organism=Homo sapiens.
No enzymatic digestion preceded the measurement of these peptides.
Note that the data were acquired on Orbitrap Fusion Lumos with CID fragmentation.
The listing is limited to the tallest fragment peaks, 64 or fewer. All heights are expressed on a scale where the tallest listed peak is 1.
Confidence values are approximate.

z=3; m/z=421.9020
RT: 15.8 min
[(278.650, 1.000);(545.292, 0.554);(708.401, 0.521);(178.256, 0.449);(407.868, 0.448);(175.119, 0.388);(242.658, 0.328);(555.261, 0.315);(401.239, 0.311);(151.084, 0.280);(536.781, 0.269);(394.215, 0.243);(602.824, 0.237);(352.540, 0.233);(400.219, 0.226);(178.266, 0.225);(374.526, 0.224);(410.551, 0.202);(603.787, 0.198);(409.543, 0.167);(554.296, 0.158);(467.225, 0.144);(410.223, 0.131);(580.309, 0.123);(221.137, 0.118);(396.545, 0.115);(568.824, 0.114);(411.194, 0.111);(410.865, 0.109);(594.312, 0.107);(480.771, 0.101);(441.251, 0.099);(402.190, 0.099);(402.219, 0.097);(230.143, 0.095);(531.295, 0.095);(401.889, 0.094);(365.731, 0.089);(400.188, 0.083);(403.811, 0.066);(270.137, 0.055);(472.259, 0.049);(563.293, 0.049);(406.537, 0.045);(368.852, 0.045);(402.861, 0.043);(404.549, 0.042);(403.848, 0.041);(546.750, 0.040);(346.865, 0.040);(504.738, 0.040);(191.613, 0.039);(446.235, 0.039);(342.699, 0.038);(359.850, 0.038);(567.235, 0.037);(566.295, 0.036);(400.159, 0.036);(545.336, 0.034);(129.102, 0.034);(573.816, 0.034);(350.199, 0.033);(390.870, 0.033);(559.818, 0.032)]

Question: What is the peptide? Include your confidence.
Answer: RQRDKLYER
Confidence: 99%

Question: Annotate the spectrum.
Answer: 175.119 y(1), 467.225 y(3), 580.309 y(4), 708.401 y(5), 554.296 y(8)++, 221.137 b(3)++, 278.650 b(4)++, 342.699 b(5)++, 480.771 b(7)++, 545.292 b(8)++, 270.137 b(4)-NH3++, 472.259 b(7)-NH3++, 536.781 b(8)-NH3++

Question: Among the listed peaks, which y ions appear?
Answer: y1, y3, y4, y5 and y8.

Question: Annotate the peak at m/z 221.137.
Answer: It is b(3)++ at m/z 221.137: the first 3 residues (RQR), charge 2+.

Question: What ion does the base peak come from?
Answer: The annotation at m/z 278.650 is b(4)++, which stands for the first 4 residues (RQRD), charge 2+.

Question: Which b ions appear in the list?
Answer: b3, b4, b5, b7 and b8.